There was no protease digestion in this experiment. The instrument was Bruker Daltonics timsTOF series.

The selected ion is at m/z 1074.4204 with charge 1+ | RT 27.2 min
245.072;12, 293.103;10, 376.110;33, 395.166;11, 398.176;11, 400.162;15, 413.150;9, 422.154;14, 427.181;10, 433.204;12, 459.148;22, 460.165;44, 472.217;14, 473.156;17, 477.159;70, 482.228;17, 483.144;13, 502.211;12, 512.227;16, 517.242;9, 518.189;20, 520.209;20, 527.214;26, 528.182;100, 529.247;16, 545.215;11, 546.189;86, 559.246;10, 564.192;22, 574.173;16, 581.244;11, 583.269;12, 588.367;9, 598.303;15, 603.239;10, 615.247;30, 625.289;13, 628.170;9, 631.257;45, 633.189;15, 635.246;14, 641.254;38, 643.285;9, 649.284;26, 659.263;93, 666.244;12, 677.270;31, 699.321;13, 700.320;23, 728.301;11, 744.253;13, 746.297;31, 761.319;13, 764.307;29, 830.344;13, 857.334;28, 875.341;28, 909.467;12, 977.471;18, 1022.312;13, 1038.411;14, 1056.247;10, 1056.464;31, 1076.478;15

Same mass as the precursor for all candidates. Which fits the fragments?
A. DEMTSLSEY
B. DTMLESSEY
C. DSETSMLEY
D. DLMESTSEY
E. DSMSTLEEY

A (DEMTSLSEY). Count of matched b and y ions: 8 for A, 2 for B, 2 for C, 2 for D and 2 for E.

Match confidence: high
Fragment annotation: 659.26 [b6-H2O], 546.19 [b5-H2O], 477.16 [b4], 376.11 [b3], 746.30 [b7-H2O], 677.27 [b6], 764.31 [b7], 875.34 [b8-H2O], 649.28 [a6], 564.19 [b5], 459.15 [b4-H2O], 699.32 [y6], 830.34 [y7], 245.07 [b2], 433.20 [MTSL internal]